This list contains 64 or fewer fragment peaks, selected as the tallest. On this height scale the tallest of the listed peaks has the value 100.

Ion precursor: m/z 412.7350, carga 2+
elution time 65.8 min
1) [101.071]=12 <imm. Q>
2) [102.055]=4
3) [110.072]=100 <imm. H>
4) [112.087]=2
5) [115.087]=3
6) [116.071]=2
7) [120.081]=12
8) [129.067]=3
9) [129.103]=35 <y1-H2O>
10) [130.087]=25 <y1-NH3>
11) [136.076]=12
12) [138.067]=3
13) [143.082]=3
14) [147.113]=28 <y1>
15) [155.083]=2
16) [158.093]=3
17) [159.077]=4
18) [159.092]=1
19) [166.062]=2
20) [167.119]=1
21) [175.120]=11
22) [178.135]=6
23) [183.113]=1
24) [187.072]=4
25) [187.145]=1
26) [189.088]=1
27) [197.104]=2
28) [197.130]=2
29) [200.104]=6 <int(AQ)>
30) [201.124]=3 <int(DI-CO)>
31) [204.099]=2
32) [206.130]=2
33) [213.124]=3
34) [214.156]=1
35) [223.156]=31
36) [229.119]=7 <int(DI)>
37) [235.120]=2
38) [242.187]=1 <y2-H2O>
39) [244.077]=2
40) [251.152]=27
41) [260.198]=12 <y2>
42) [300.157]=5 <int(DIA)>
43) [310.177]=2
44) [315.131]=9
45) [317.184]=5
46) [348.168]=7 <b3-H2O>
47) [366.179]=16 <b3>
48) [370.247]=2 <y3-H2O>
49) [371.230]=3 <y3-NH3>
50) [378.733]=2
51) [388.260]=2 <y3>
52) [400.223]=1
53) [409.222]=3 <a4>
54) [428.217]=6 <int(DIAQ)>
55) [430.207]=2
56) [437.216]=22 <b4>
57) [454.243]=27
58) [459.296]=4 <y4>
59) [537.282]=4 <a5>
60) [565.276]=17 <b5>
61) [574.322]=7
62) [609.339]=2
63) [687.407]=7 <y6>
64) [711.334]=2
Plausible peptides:
1. HDIAQLK	low, 50%
2. HIDAQLK	low, 45%
The peaks leave doubt about the order of one residue pair.

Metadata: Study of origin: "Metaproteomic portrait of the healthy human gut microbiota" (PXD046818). Sample conditions: organism: human gut metagenome; material: feces; clinical group: healthy. Digestion was done with trypsin. Spectra were acquired by HCD fragmentation; the instrument was orbitrap.